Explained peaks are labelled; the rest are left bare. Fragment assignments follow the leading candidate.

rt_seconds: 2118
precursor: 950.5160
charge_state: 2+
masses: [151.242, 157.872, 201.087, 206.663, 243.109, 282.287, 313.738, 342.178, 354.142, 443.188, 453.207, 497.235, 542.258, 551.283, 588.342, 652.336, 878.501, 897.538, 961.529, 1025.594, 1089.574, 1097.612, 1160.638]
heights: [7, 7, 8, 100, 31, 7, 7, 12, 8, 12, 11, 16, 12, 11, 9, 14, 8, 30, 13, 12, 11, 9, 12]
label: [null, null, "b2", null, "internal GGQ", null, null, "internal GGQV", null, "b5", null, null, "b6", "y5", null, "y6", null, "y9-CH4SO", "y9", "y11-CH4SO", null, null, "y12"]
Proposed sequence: AEGGQVVVAGAPLVTGTM(ox)VK
Estimated probability: 90%
Modifications: oxidation on M18
Molecular formula: C82H142N22O27S
Precursor error: +2.1 ppm
Cleavages seen: 7 of 19
Protein: Phosphoenolpyruvate synthase (ppsA, P42850)
Organism: Pyrococcus furiosus
Order not shown by the fragments: A1-E2, G3-Q5, A9-A11, P12-V14, G16-K20

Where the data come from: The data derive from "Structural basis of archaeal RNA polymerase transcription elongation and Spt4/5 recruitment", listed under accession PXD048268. The sample derives from Pyrococcus furiosus. His-tag pulldown on MagneHis beads from lysed cells, acetone precipitation, SDS-PAGE with 23 gel slices, in-gel trypsin digestion, C18 nanoLC, Q Exactive HF DDA Top30; Mascot-merged results per lane. Experimental condition: strain: HisOnly; material: His-tag affinity eluate from cell lysate; genotype: plasmid expressing 6xHis-tag only; treatment: pulldown bait: His-tag only (control); time: 12 hours growth; medium: half-strength SME with yeast extract, peptone, pyruvate; setting: 95 °C, anaerobic. Peptides were produced with trypsin as the protease. The mass spectrometer used for acquisition was Q Exactive HF.